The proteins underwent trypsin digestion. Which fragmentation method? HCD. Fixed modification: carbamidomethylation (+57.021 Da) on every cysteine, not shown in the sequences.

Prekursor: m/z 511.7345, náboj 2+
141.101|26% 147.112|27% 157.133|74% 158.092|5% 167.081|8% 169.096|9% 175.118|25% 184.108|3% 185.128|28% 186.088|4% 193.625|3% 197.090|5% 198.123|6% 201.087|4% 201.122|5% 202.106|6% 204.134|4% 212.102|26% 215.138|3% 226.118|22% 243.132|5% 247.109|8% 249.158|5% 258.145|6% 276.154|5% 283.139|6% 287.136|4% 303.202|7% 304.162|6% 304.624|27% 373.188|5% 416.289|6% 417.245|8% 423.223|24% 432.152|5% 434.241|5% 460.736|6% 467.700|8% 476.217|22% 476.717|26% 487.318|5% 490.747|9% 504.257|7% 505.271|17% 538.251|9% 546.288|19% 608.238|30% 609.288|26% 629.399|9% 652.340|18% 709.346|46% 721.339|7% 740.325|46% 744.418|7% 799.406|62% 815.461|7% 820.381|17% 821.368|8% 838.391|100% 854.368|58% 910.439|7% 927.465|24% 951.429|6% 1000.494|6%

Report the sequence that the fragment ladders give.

For the precursor at m/z 511.7345 in charge state 2+, the neutral mass is 1021.454 Da.

We read the y series from the C-terminus, starting from water plus a proton (19.018):
y1 147.112: +128.094 = K
y2 276.154: +129.042 = E
y3 423.223: +147.069 = F
y4 538.251: +115.028 = D
y5 609.288: +71.037 = A
y6 740.325: +131.037 = M
y7 854.368: +114.043 = N
y8 951.429: +97.061 = P
Remainder from the last y ion to MH+: 71.03 = A

With a proton (1.007) as the starting point, the b ladder from the N-terminus reads:
b2 169.096: +168.089 = perhaps A + P (order unknown)
b3 283.139: +114.043 = N

The matching sequence is APNMADFEK, which has a calculated mass of 1021.454 Da.

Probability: 99%
Fragment assignments:
141.10 → a_2
147.11 → y_1
169.10 → b_2
258.15 → y_2-18
276.15 → y_2
283.14 → b_3
423.22 → y_3
432.15 → int NMAD
467.70 → y_8-17^2+
476.22 → y_8^2+
476.72 → y_8^2+ 13C
538.25 → y_4
609.29 → y_5
740.33 → y_6
854.37 → y_7
951.43 → y_8